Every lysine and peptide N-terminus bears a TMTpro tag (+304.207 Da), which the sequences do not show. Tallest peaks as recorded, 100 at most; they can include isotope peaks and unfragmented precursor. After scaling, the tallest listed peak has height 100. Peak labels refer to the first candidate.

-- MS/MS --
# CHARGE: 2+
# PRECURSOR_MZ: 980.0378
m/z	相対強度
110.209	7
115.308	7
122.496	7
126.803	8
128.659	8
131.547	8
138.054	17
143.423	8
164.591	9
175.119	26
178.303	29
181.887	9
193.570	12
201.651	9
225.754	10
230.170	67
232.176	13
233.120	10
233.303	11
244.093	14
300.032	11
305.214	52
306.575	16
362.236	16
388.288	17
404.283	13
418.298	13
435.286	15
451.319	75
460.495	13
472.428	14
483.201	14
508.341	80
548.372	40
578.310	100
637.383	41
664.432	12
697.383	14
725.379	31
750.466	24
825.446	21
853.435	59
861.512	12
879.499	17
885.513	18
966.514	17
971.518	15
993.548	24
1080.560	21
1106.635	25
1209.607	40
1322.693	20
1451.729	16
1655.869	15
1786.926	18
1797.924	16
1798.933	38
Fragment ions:
m/z 451.319: y1
m/z 508.341: y2
m/z 637.383: y3
m/z 750.466: y4
m/z 993.548: y6
m/z 1106.635: y7
m/z 362.236: b1
m/z 578.310: b3
m/z 725.379: b4
m/z 853.435: b5
m/z 966.514: b6
m/z 1080.560: b7
m/z 1209.607: b8
m/z 1322.693: b9
m/z 1451.729: b10
m/z 435.286: a2
m/z 697.383: a4
m/z 825.446: a5
m/z 971.518: p-NH3++
m/z 244.093: int(NQ[Deamidated])
m/z 305.214: whole tag
Best match: GTDFQLNQ[Deamidated]LEGK
Reliability: very high, 98%
Modifications: deamidation on Q8
Calculated monoisotopic mass: 1958.0606 Da
Error: +0.2 ppm
Bonds covered: 10 of 11
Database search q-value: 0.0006
Neutral mass: 1958.061 Da

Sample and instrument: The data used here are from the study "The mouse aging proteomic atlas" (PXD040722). In terms of species, the sample is from Mus musculus. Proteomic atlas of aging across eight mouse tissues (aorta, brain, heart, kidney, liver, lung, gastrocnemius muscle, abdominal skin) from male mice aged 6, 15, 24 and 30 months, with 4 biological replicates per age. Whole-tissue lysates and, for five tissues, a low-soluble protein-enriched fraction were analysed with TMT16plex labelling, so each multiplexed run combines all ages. Sample details: strain: C57BL/6J; genotype: wild type; mixed in run: ages 6, 15, 24 and 30 months. The digest was prepared with trypsin. Acquired on Orbitrap Fusion Lumos.